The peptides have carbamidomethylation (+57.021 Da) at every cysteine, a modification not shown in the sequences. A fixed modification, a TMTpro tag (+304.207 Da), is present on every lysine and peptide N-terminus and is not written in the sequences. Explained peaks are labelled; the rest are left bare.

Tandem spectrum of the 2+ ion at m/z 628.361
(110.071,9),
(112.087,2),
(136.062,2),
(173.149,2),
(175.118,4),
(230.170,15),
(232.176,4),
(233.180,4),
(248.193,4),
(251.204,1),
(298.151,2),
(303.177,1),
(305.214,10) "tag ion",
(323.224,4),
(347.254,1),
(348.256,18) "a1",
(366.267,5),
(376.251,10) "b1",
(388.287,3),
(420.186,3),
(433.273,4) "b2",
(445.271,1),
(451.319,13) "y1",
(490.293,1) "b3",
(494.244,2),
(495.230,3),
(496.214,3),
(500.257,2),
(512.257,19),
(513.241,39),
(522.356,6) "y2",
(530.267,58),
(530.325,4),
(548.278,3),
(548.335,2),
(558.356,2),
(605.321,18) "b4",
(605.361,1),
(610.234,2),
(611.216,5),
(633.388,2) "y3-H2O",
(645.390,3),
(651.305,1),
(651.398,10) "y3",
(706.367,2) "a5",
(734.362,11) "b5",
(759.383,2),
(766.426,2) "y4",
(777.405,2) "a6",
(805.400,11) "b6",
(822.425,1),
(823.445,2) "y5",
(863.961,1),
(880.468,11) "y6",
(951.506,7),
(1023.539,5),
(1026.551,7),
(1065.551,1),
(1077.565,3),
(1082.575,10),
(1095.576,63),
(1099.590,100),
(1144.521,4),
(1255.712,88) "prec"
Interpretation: AGGDEAK
Conf.: 0.99
Calculated mass: 1254.7065 Da
Bond coverage: 6 of 6
Protein's organism: Rattus norvegicus
Neutral mass: 1254.707 Da
Order not fixed by the main ion series: none

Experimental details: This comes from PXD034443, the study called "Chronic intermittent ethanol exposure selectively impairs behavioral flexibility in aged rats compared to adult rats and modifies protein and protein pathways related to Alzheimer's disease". The sample was obtained from Rattus norvegicus. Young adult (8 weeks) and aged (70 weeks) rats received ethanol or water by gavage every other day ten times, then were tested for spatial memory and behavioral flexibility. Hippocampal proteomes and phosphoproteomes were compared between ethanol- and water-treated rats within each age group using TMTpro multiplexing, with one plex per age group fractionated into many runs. Sample details: material: hippocampus; time: aged (70 weeks old at start); extract: phosphopeptide enrichment; tmt mix: ethanol gavage and water gavage rats; fraction: 5. Digested with trypsin. The mass spectrometer was Q Exactive HF.